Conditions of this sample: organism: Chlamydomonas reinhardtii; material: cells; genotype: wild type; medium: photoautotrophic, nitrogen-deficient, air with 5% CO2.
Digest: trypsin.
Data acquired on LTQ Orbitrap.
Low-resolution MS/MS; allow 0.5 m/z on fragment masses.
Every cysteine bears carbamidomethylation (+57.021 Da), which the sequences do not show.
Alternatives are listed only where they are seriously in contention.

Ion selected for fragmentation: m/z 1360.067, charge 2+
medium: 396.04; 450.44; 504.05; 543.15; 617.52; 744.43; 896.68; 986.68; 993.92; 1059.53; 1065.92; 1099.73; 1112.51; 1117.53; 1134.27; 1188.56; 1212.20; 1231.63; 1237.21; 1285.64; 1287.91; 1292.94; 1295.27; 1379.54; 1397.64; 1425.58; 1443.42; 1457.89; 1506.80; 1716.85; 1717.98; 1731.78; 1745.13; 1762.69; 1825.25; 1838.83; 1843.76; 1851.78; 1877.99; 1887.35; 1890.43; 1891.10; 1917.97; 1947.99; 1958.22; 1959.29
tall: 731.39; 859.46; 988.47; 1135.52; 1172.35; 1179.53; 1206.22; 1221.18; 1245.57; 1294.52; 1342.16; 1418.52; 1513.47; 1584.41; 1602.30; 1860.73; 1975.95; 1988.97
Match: VGDYPVIDEFAS(ph)DNEEGAGGLGADEI [99%]
Mods: phosphorylation on S12 | Theoretical neutral mass: 2718.1222 Da | Intensity explained: 38% | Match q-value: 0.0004 | Neutral mass: 2718.119 Da | Stretches of unproven order: V1-I7, E9-F10, S12-D13, N14-A18, L21-I26
Ion assignments: 859.46: y10 or b8, 1988.97: b18, 988.47: y11 or b9, 1975.95: y19, 1135.52: b10, 1513.47: y15, 731.39: y8, 1860.73: y18, 1188.56: b11-H2O, 617.52: y6, 1117.53: y12 or b10-H2O, 1762.69: y18-H3PO4 or b16-H3PO4, 1731.78: y17 or b15, 1843.76: b16-NH3 or y18-NH3, 744.43: b7, 1231.63: y13